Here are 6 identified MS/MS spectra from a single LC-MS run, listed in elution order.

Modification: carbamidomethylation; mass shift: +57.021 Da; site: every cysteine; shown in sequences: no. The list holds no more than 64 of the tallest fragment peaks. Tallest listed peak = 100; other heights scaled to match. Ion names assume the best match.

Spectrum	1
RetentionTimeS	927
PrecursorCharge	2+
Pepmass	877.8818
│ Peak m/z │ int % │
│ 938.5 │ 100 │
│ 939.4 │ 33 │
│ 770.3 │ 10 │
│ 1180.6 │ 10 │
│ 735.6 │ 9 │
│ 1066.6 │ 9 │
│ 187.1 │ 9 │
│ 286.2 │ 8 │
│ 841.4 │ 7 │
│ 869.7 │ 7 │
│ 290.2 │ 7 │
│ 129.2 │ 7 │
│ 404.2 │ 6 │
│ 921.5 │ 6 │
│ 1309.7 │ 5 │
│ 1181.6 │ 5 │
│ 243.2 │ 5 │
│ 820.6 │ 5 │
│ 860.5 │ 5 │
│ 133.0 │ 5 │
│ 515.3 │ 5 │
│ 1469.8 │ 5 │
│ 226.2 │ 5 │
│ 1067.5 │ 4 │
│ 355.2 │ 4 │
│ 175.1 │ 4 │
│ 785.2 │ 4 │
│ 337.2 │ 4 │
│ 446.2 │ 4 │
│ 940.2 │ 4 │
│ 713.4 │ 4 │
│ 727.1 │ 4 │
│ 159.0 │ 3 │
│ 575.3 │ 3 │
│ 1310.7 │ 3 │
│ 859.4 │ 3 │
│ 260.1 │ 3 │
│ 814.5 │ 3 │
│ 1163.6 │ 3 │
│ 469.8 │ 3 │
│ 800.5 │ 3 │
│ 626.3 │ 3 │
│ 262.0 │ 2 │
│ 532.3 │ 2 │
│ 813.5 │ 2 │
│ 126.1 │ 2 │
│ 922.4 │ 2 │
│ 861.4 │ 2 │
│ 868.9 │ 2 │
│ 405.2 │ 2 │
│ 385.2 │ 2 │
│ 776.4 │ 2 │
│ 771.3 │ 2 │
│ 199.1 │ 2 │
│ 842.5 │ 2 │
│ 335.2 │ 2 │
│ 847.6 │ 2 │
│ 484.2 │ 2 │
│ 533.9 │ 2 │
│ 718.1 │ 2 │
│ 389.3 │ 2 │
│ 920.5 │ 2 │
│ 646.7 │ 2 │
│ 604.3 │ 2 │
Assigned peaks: 938.5 [y8], 939.4 [y8 isotope], 770.3 [y6], 1180.6 [y10], 735.6 [y12++], 1066.6 [y9], 187.1 [b2], 286.2 [b3], 841.4 [y7], 921.5 [y8-NH3], 1309.7 [y11], 1181.6 [y10 isotope], 820.6 [y14++], 1469.8 [y12], 1067.5 [y9 isotope], 175.1 [y1], 713.4 [y5], 159.0 [a2], 575.3 [b5], 1310.7 [y11 isotope], 1163.6 [y10-NH3], 469.8 [y8++], 800.5 [b7-NH3], 626.3 [y4], 922.4 [y8-NH3 isotope], 771.3 [y6 isotope], 842.5 [y7 isotope], 335.2 [y2], 920.5 [y8-H2O]
Assignment: DAVCENKPAGSYQCR [near certain]
PTMs: only the fixed ones | Mass error: -1.2 ppm | Bond coverage: 13 of 14 | Precursor neutral mass: 1753.749 Da | Order taken from the database: Y12-Q13

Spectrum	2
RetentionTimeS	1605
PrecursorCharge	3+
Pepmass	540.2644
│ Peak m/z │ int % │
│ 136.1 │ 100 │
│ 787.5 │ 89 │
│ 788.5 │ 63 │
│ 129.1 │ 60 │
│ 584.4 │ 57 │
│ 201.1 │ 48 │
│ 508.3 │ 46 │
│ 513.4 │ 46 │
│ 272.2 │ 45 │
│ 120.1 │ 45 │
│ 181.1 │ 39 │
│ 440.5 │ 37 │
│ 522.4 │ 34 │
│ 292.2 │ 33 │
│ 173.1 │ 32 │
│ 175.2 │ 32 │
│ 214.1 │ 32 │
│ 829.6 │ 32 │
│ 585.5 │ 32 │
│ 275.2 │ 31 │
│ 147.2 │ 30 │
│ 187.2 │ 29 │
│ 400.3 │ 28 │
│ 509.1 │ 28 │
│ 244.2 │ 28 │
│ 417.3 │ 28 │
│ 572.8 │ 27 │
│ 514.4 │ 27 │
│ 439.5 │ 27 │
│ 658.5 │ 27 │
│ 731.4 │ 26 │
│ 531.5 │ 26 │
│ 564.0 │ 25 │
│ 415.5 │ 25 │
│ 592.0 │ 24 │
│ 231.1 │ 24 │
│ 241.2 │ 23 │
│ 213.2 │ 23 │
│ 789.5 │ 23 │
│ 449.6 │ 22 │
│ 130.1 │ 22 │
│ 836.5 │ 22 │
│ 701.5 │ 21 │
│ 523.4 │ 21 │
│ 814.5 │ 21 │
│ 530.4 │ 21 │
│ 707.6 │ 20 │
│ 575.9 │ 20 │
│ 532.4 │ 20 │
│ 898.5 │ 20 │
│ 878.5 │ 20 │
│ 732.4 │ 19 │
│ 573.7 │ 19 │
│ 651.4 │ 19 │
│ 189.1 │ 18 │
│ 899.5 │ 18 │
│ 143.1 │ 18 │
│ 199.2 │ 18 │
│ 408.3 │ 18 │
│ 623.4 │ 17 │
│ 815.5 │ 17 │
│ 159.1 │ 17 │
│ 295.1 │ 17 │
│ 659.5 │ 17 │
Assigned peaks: 129.1 [y1-H2O], 508.3 [y10++], 829.6 [y8], 275.2 [y2], 147.2 [y1], 572.8 [y11++], 231.1 [a2], 241.2 [b2-H2O], 701.5 [y6], 623.4 [y12++]
Assignment: EEDTEGEGAEALIKK [near certain]
PTMs: none | Mass error: -1.2 ppm | Bond coverage: 7 of 14 | Precursor neutral mass: 1617.771 Da | Order taken from the database: E1-D3, G6-E7, G8-A9, E10-I13

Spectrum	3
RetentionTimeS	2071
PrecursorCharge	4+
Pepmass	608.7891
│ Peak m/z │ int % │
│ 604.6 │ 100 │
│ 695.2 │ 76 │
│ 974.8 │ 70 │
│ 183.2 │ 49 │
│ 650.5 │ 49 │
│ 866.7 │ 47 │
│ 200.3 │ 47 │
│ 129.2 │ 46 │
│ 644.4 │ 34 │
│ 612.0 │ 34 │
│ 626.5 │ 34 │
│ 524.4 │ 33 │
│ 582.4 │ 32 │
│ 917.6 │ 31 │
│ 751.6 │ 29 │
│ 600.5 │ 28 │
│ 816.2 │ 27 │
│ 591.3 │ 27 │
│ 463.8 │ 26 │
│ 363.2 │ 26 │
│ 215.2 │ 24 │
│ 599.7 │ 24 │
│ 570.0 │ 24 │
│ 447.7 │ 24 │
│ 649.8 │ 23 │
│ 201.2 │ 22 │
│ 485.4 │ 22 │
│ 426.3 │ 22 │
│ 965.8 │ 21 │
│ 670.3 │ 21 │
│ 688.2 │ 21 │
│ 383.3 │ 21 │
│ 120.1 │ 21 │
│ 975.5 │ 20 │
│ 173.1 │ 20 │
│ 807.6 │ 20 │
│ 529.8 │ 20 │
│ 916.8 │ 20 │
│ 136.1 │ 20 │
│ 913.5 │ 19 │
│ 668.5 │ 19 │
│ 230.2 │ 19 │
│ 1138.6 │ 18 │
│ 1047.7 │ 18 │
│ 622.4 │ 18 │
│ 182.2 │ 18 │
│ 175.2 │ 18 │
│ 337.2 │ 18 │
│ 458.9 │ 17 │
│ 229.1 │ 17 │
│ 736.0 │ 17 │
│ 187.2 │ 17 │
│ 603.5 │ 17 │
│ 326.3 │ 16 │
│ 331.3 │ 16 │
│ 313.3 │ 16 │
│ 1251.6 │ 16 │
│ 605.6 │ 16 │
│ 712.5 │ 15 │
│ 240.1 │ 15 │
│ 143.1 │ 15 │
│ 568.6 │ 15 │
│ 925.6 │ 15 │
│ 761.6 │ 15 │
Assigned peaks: 604.6 [precursor-H2O++++], 695.2 [y11++], 974.8 [y16++], 866.7 [y14++], 200.3 [a2], 612.0 [y15+++], 626.5 [y10++], 582.4 [b11-H2O++ or b6-H2O], 751.6 [y12++], 600.5 [b6], 816.2 [y13++], 591.3 [b11++], 463.8 [y11+++], 363.2 [y3], 570.0 [y9++], 447.7 [y7++], 485.4 [b5], 383.3 [y6++], 916.8 [y15++], 1138.6 [y9], 182.2 [y3++], 175.2 [y1], 736.0 [y19+++], 326.3 [y5++], 1251.6 [y10], 712.5 [b13++]
Assignment: QVGSLDTTELHLEDENCKSTR [near certain]
PTMs: only the fixed ones | Mass error: -0.5 ppm | Bond coverage: 15 of 20 | Precursor neutral mass: 2431.127 Da | Order taken from the database: Q1-V2, G3-L5, C17-K18, S19-T20

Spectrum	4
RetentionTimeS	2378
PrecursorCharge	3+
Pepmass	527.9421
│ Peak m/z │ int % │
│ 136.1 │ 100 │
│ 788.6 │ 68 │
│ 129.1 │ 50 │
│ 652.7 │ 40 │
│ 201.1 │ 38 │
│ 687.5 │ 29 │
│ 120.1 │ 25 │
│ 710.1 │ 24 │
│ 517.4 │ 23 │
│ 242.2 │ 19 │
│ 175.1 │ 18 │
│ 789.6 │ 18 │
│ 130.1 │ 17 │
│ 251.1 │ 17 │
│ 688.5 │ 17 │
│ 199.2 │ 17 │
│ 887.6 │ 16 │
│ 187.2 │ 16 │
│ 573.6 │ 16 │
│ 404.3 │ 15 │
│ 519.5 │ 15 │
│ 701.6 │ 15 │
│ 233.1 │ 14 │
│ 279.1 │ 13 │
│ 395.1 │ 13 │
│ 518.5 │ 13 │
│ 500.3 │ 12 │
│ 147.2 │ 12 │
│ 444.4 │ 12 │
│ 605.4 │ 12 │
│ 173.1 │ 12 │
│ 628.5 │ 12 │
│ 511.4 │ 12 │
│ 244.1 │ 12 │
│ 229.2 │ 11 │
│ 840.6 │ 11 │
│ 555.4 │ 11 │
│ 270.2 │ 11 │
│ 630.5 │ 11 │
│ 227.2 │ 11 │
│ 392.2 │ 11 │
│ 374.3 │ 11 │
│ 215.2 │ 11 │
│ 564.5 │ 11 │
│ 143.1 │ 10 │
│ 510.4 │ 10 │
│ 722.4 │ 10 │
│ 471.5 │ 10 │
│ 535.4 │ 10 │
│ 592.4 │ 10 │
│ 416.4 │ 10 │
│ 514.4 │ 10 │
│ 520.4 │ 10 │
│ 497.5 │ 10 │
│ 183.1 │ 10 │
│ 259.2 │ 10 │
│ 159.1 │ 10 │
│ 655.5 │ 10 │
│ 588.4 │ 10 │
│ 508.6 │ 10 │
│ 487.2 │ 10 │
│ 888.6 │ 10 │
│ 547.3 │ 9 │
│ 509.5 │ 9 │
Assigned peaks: 136.1 [imm(Y)], 788.6 [y7], 652.7 [y12++], 687.5 [y6], 710.1 [y13++], 517.4 [y4], 175.1 [y1], 789.6 [y7 isotope], 251.1 [a2], 688.5 [y6 isotope], 887.6 [y8], 573.6 [y10++], 404.3 [y3], 279.1 [b2], 444.4 [y8++], 630.5 [y5], 888.6 [y8 isotope]
Assignment: YDGTEEVTGIITKR [near certain]
PTMs: none | Mass error: -0.1 ppm | Bond coverage: 10 of 13 | Precursor neutral mass: 1580.804 Da | Order taken from the database: G3-T4, T12-K13

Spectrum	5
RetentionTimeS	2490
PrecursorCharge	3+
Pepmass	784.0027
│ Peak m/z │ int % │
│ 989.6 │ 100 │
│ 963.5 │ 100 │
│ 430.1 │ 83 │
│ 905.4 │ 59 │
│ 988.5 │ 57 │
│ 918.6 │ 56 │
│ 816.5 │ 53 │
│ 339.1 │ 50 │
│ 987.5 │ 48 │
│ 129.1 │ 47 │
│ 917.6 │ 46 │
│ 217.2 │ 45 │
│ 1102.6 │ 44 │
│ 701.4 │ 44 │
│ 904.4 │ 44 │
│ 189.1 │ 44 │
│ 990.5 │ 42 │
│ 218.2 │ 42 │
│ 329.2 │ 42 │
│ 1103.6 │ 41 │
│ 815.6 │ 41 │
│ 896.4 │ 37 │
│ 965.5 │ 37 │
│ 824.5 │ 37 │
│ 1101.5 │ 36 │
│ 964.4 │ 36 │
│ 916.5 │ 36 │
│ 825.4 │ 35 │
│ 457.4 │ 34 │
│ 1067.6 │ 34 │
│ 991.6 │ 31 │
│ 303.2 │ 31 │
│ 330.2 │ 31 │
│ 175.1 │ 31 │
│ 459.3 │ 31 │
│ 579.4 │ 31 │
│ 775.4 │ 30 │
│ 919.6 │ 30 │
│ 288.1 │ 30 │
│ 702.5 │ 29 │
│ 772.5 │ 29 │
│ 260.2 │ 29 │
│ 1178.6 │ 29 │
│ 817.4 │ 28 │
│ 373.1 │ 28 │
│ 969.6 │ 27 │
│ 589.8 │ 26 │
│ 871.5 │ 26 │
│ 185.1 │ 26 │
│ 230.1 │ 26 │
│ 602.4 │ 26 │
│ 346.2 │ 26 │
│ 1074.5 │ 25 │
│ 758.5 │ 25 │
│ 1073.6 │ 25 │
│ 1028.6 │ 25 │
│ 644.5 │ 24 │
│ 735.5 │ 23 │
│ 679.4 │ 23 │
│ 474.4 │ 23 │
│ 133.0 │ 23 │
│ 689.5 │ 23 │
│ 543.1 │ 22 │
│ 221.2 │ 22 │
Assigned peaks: 989.6 [y17++], 963.5 [y8], 430.1 [b4], 904.4 [y15++], 824.5 [y14++], 964.4 [y8 isotope], 303.2 [y2], 175.1 [y1], 579.4 [y4], 373.1 [b3], 185.1 [a2], 1074.5 [y9-NH3], 1073.6 [y9-H2O], 543.1 [b5]
Assignment: [-17.0265]-QTCGLCGTFNHQPGDDFEKR [very likely]
PTMs: cyclisation to pyroglutamate on the N-terminus | Mass error: -1.7 ppm | Bond coverage: 8 of 19 | Precursor neutral mass: 2348.986 Da | Order taken from the database: Q1-C3, G7-Q12, P13-D16, F17-E18

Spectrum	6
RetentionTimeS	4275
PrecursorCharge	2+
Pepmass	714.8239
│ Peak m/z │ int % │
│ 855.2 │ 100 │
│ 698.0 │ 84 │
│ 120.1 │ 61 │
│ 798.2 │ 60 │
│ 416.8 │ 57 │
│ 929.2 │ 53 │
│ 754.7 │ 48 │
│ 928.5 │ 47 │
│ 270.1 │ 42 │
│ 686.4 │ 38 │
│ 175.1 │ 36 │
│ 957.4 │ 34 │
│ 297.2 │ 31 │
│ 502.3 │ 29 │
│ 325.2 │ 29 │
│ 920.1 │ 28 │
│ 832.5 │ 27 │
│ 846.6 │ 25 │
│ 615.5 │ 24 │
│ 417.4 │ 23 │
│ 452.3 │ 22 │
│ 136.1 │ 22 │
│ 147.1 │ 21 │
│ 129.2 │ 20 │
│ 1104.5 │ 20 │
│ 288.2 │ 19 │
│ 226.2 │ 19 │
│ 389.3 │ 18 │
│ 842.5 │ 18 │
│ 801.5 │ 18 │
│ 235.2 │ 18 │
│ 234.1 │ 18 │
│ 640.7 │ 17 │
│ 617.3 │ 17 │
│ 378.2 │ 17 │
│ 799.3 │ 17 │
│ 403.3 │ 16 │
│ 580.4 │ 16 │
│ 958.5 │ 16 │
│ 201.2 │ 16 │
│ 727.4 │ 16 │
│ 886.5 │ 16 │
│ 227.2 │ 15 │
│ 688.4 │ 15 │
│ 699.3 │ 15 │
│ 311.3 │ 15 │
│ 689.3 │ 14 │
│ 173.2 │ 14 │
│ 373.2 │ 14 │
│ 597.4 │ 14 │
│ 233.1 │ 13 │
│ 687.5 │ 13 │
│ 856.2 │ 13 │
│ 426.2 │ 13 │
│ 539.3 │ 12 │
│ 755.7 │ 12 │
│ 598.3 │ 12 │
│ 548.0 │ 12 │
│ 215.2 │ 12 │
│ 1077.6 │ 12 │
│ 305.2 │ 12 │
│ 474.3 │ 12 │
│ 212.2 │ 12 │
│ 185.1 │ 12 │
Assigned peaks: 120.1 [imm(F)], 957.4 [y8], 297.2 [a3], 325.2 [b3], 452.3 [y4], 147.1 [y1], 129.2 [y1-H2O], 1104.5 [y9], 288.2 [y3-NH3], 226.2 [b2], 842.5 [y7], 234.1 [y2], 580.4 [y5], 958.5 [y8 isotope], 727.4 [y6], 305.2 [y3]
Assignment: [-17.0265]-QNVFDDFQFASK [near certain]
PTMs: cyclisation to pyroglutamate on the N-terminus | Mass error: -1.7 ppm | Bond coverage: 10 of 11 | Precursor neutral mass: 1427.633 Da | Order taken from the database: Q1-N2

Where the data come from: The material is from Exaiptasia diaphana. The protein sample was treated with trypsin for digestion. Measured on Orbitrap Fusion Lumos (HCD). Fragment m/z values are accurate only to about 0.5.